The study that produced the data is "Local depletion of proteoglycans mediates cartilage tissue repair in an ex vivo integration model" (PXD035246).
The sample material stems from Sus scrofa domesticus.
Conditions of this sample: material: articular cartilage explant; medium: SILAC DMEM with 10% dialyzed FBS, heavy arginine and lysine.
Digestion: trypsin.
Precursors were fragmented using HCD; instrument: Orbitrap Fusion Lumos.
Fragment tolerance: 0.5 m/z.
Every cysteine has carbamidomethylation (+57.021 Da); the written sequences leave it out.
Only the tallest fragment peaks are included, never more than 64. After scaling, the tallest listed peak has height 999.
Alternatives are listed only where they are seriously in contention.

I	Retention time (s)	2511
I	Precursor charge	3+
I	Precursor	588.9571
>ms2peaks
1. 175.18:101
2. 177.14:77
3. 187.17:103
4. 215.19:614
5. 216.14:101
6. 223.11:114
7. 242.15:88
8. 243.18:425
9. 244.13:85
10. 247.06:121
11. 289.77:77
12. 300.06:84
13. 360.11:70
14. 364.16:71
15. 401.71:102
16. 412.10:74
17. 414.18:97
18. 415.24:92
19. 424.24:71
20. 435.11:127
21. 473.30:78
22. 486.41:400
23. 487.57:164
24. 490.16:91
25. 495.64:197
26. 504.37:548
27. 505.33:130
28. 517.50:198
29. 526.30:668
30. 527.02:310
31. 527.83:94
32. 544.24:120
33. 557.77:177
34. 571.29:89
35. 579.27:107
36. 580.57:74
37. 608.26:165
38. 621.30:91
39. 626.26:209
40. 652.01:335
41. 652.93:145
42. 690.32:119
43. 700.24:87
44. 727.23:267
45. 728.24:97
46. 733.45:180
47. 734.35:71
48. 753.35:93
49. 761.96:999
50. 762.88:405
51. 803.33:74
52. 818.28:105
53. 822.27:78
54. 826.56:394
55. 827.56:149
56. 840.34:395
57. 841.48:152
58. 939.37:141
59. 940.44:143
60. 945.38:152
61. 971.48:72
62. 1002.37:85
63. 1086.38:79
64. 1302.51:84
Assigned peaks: y1 at 175.18; a2 at 215.19; b2 at 243.18; b3 at 300.06; y3 at 360.11; y6^2 at 364.16; b7^2 at 414.18; y11^3 or a4 at 435.11; y9^2 at 544.24; y10^2 or y5-H2O at 608.26; y5 at 626.26; y11^2 at 652.01; y6 at 727.23; y6 iso1 at 728.24; y12^2 at 733.45; y13^2 at 761.96; y7-H2O at 822.27; y14^2 at 826.56; y7 at 840.34; y7 iso1 at 841.48; y8 at 939.37; y9 at 1086.38; y11 at 1302.51
Best hit: LEGYSEFVLTHEGQR [0.99]
Molecular formula: C78H117N21O26 | Error: +0.9 ppm | Share of listed intensity explained: 46% | Bonds covered: 11 of 14 | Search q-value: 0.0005 | Precursor neutral mass: 1763.849 Da | Residues whose order the peaks leave open: S5-E6, H11-E12, G13-Q14